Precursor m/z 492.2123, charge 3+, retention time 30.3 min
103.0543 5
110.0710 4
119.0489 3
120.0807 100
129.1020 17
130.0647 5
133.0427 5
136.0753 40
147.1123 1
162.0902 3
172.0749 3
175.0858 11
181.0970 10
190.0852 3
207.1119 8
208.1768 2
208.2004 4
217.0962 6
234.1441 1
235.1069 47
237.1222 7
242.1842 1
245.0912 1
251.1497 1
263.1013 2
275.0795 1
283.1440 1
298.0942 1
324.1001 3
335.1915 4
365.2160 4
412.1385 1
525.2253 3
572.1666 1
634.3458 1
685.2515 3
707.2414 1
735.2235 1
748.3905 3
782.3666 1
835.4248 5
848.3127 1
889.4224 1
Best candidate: DFYC(+57.02)NC(+57.02)HIKFA
How sure: 0.90
Molecular formula: C66H91N17O18S2; Error: -1.3 ppm; Cleavages seen: 4 of 10; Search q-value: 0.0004; Protein: SLPTX15 (A0A646QDX6); Residues: 66-76; Observed mass: 1473.615 Da; Stretches of unproven order: D1-F2, Y3-C4, N5-I8, F10-A11
Peaks accounted for: y2 237.1222 | y3 365.2160 | y7 889.4224 | b2 263.1013 | b2-H2O 245.0912 | a2 235.1069 | internal IK 242.1842 | internal HI 251.1497 | internal C(+57.02)N 275.0795 | internal C(+57.02)H 298.0942 | internal YC(+57.02) 324.1001 | internal NC(+57.02)H 412.1385 | internal NC(+57.02)HI 525.2253 | internal C(+57.02)NC(+57.02)H 572.1666 | imm H 110.0710 | imm F 120.0807 | imm C(cam) 133.0427 | imm Y 136.0753

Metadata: Sampled organism(s): Hemiscolopendra marginata. The sample: material: whole venom; treatment: spiked with E. coli protein standards. Cleaved with trypsin. Run on Q Exactive.